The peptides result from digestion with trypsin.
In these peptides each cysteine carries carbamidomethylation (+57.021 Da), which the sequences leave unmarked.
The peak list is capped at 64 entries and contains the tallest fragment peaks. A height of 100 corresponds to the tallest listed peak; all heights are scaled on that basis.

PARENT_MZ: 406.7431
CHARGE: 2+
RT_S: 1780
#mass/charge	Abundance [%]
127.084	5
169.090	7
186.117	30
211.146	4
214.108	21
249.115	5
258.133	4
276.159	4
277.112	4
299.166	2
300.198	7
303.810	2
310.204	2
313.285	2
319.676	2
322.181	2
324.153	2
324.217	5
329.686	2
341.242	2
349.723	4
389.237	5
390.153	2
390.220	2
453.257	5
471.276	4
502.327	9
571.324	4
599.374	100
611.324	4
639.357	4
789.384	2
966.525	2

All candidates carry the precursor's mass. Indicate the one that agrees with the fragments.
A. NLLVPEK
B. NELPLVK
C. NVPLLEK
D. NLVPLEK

Candidate C, NVPLLEK. Matched b and y ion counts: 2 for A, 1 for B, 5 for C and 3 for D.

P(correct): 98%
Peak assignments: 276.159 y2 | 389.237 y3 | 502.327 y4 | 599.374 y5 | 349.723 y6++